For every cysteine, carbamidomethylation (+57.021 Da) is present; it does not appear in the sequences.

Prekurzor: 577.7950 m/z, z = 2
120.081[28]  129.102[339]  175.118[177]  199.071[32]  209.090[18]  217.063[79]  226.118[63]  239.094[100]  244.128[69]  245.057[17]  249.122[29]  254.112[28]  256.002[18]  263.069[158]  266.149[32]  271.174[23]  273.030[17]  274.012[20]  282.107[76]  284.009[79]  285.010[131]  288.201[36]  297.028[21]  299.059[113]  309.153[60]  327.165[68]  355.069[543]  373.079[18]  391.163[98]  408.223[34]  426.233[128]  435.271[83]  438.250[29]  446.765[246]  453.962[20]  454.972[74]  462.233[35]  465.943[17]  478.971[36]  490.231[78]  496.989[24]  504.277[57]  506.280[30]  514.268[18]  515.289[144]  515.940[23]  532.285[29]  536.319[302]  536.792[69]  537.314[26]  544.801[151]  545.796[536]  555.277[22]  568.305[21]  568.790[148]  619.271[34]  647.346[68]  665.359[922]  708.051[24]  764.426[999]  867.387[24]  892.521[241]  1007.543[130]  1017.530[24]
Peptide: M[Oxidation]DKVETFLR
Reliability: 99%
Mods: oxidation on M1
Elemental formula: C50H83N13O16S
Theoretical neutral mass: 1153.5801 Da
Observed mass: 1153.575 Da
Annotation:
120.081 immonium F
175.118 y1+
199.071 b2-CH4SO+
244.128 internal DK
245.057 b2-H2O+
249.122 internal TF
263.069 b2+
271.174 y2-NH3+
288.201 y2+
327.165 b3-CH4SO+
391.163 b3+
426.233 b4-CH4SO+
435.271 y3+
438.250 y7-NH3++
446.765 y7++
462.233 a4+
490.231 b4+
504.277 y8++
536.319 y4+
545.796 precursor-CH4SO++
555.277 b5-CH4SO+
568.790 precursor-H2O++
619.271 b5+
647.346 y5-H2O+
665.359 y5+
764.426 y6+
867.387 b7+
892.521 y7+
1007.543 y8+

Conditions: The sample was prepared from Homo sapiens. Fragmentation by HCD.